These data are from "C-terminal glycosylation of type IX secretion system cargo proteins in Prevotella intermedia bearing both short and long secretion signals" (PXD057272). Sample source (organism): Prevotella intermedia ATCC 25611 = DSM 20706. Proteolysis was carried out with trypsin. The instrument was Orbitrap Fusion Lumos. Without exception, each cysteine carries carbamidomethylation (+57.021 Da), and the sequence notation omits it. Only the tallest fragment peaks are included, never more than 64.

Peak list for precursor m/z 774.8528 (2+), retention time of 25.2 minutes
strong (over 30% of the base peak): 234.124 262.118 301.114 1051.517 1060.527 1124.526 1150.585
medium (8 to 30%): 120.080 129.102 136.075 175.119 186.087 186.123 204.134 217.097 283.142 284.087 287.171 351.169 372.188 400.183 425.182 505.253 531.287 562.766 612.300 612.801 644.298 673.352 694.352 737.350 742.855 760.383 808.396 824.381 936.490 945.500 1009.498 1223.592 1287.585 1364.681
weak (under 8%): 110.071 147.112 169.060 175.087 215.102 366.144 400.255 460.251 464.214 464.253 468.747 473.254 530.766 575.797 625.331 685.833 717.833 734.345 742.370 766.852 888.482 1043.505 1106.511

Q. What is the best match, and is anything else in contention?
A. NFYN(deam)GKSGSELM(ox)GK (0.99)

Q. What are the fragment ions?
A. 120.08 = imm F, 129.10 = y1-H2O, 136.08 = imm Y, 147.11 = y1, 186.12 = y2-H2O, 204.13 = y2, 234.12 = a2, 262.12 = b2, 287.17 = y3-CH4SO, 351.17 = y3, 400.26 = y4-CH4SO, 425.18 = b3, 464.21 = int(YN(deam)GK), 464.25 = y4, 473.25 = y10-CH4SO^2, 505.25 = y10^2, 530.77 = y11-CH4SO^2, 562.77 = y11^2, 612.30 = y12-CH4SO^2, 612.80 = y12-CH4SO^2 M+1, 644.30 = y12^2, 673.35 = y7-CH4SO, 685.83 = y13-CH4SO^2, 717.83 = y13^2, 737.35 = y7, 742.86 = precursor-CH4SO^2, 760.38 = y8-CH4SO, 824.38 = y8, 888.48 = y9-CH4SO, 945.50 = y10-CH4SO, 1009.50 = y10, 1060.53 = y11-CH4SO, 1106.51 = y11-H2O, 1124.53 = y11, 1223.59 = y12-CH4SO, 1287.59 = y12

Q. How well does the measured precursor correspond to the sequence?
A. The expected m/z is 774.8536, making the error -1.0 ppm.

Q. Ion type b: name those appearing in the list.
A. b2 and b3.

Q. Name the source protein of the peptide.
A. 3-phosphoglycerate dehydrogenase (CTM58_04520, A0A2M8TU09), residues 120 to 133; it is shared, with other genes numbering 3.

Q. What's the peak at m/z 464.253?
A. That's y4 at m/z 464.253, in other words the last 4 residues (LMGK), charge 1+.